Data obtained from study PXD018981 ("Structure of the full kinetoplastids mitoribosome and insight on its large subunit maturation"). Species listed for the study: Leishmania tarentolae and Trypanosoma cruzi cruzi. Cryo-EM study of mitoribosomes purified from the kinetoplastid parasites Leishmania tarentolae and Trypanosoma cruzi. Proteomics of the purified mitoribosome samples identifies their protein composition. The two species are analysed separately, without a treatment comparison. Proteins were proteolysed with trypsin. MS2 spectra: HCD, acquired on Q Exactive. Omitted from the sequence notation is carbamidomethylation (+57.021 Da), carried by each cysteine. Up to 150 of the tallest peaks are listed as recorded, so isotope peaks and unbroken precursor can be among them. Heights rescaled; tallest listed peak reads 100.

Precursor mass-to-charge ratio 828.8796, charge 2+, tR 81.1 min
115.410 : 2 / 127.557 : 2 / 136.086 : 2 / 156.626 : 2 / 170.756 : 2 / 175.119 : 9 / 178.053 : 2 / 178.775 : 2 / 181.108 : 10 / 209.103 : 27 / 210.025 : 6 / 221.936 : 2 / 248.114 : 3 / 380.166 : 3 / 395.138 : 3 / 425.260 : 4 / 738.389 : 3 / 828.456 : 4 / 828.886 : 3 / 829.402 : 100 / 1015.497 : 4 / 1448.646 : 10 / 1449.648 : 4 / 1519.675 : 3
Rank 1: HAGNFDADQFEHLR (90%)
Mods: none
Precursor error: +0.4 ppm
Intensity explained: 37%
Cleavages seen: 6 of 13
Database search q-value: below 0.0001
From protein: AMP-dependent synthetase/ligase domain-containing protein (LtaPh_3006500, A0A640KM09)
Location: 380-393
Residues whose order the peaks leave open: G3-N4, F5-D6, A7-E11, H12-L13
Ions assigned:
175.119: y1+
181.108: a2+
209.103: b2+
248.114: b3-H2O+
380.166: b4+
425.260: y3+
1015.497: y8+
1448.646: y12+
1449.648: y12+ 13C
1519.675: y13+